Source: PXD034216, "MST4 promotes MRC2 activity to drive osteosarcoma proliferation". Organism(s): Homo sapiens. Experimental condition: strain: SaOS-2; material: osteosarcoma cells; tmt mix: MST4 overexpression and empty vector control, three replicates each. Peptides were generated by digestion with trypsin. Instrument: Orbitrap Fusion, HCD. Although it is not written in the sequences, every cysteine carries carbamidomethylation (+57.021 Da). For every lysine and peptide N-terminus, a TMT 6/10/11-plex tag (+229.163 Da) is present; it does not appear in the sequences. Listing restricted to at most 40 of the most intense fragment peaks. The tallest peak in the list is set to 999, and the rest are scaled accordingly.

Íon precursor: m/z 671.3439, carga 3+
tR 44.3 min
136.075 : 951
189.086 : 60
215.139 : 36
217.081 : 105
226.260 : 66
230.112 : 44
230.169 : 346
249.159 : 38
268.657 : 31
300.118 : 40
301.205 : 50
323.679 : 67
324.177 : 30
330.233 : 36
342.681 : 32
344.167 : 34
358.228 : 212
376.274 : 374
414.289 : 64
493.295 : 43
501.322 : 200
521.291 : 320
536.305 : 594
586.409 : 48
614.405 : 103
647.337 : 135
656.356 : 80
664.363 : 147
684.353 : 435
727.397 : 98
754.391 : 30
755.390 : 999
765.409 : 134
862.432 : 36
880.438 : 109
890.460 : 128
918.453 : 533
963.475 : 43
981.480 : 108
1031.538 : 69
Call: QYYAYLTDTQCK (prob. 99%)
Molecular formula: C85[13C]8H140N18[15N]2O27S
Precursor error: -1.4 ppm
From protein: Phosphatidylserine synthase 1 (PTDSS1, P48651)
Protein's organism: Homo sapiens
Observed mass: 2011.010 Da
Identified fragments:
ion	m/z
y1	376.274
y2	536.305
y2²⁺	268.657
y3	664.363
y4	765.409
y5	880.438
y6	981.480
b1	358.228
b2	521.291
b3	684.353
b4	755.390
b5	918.453
b6	1031.538
y3-NH3	647.337
y5-H2O	862.432
y6-H2O	963.475
a1	330.233
a2	493.295
a3	656.356
a4	727.397
a5	890.460
int. TD-CO	189.086
int. LT	215.139
int. TD	217.081
int. TQ	230.112
imm Y	136.075
cleaved tag	230.169